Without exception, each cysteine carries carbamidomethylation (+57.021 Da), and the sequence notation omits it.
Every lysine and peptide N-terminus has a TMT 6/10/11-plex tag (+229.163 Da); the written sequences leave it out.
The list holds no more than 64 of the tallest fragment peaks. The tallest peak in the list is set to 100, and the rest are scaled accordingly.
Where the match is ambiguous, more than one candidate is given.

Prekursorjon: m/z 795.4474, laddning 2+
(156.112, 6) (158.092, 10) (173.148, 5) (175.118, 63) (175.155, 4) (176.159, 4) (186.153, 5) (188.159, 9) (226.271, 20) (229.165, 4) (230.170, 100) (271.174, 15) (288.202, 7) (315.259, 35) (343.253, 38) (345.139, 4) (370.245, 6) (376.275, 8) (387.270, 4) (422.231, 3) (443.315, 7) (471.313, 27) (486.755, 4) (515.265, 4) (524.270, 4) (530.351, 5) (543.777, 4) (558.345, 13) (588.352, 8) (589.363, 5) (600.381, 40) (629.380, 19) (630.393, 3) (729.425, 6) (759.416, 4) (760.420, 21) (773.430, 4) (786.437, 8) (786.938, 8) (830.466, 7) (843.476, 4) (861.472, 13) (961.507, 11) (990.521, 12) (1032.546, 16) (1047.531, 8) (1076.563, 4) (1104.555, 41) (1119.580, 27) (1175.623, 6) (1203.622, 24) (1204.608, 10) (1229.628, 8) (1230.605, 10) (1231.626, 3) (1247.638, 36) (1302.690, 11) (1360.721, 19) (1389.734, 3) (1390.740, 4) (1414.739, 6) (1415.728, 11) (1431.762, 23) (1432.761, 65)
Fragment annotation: 175.12 (y1), 288.20 (y2), 387.27 (y3), 600.38 (y6), 729.43 (y7), 830.47 (y8), 961.51 (y9), 1032.55 (y10), 1119.58 (y11), 1247.64 (y12), 343.25 (b1), 471.31 (b2), 558.35 (b3), 629.38 (b4), 760.42 (b5), 861.47 (b6), 1047.53 (b8), 1104.56 (b9), 1203.62 (b10), 1302.69 (b11), 158.09 (y1-NH3), 271.17 (y2-NH3), 370.25 (y3-NH3), 1229.63 (y12-H2O), 1230.61 (y12-NH3), 315.26 (a1), 443.32 (a2), 530.35 (a3), 1076.56 (a9), 1175.62 (a10), 786.44 (precursor-H2O(2+)), 786.94 (precursor-NH3(2+)), 345.14 (TEGG internal), 230.17 (whole tag)
Proposed sequence: LQSAMTEGGVVLR
Posterior probability: 99%
Chemical formula: C65[13C]4H121N18[15N]O21S; Mass error: -0.5 ppm; Share of listed intensity explained: 71%; Bonds covered: 12 of 12; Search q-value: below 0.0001; Protein: Large ribosomal subunit protein uL18m (MRPL18, Q9H0U6); Organism: Homo sapiens; Precursor neutral mass: 1588.880 Da

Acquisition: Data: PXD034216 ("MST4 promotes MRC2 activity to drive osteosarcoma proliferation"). This one is from Homo sapiens. The sample: strain: SaOS-2; material: osteosarcoma cells; tmt mix: MST4 overexpression and empty vector control, three replicates each. Cleaved with trypsin. How were the spectra acquired? On Orbitrap Fusion, using HCD.